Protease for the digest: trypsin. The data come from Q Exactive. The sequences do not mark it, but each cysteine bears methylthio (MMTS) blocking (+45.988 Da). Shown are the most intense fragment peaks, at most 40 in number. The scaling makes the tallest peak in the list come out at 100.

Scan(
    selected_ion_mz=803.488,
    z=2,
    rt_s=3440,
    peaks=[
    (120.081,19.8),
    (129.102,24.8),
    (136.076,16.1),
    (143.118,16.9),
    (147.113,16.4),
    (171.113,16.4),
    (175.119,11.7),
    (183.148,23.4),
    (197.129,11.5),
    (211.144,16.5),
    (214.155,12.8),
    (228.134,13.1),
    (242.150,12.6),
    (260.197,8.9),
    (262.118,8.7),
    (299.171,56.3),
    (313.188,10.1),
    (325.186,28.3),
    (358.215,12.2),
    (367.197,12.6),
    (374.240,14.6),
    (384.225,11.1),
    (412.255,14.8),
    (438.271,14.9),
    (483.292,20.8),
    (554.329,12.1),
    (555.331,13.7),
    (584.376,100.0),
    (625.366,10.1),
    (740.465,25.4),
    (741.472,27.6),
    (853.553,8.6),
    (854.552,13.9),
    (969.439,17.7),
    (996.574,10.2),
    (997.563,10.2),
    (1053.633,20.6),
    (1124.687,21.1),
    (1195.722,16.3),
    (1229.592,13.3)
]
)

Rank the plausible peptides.
AVQLAAAQIGVPLNLK, 99%

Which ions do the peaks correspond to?
129.102 = y1-H2O; 143.118 = a2; 147.113 = y1; 171.113 = b2; 183.148 = int. PL-CO; 197.129 = int. VP; 211.144 = int. PL; 214.155 = int. QL-CO; 228.134 = int. VQ; 242.150 = int. QL; 260.197 = y2; 299.171 = b3; 313.188 = int. QLA; 325.186 = int. PLN; 374.240 = y3; 384.225 = int. QLAA; 412.255 = b4; 438.271 = int. PLNL; 483.292 = b5; 554.329 = b6; 584.376 = y5; 625.366 = b7; 740.465 = y7; 853.553 = y8